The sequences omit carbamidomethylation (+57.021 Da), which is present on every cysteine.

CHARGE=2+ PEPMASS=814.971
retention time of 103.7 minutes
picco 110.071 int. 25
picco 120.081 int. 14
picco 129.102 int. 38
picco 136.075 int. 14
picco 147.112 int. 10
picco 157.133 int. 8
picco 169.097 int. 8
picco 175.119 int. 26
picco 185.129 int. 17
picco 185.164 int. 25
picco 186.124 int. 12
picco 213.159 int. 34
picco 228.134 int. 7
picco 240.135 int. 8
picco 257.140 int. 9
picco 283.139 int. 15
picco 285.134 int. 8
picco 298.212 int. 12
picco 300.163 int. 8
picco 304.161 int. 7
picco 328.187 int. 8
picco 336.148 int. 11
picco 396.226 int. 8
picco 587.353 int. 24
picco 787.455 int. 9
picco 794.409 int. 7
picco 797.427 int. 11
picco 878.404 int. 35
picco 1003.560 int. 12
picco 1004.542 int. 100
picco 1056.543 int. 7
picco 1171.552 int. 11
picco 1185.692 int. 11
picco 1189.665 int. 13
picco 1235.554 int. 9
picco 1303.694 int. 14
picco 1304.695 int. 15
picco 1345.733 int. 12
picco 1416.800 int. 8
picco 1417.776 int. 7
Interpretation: LVINGKPITIFQ[Deamidated]ER [highly likely]
Mods: deamidation on Q12 | Calculated monoisotopic mass: 1627.9297 Da | Intensity explained: 41% | Backbone bonds with an ion: 7 of 13 | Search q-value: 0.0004 | Observed mass: 1627.927 Da | Order not fixed by the main ion series: L1-V2, G5-K6, P7-I8, T9-Q12
Marked peaks: y8 (1004.54); b2 (213.16); y1 (175.12); a2 (185.16); y11 13C (1304.70); y11 (1303.69); immonium F (120.08); y10 (1189.67); y12 (1416.80); y6 (794.41); y2 (304.16)

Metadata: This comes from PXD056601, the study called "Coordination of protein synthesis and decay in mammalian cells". The sample is from Mus musculus. The digestion used trypsin. Mass spectrometer Orbitrap Exploris 480, fragmentation HCD.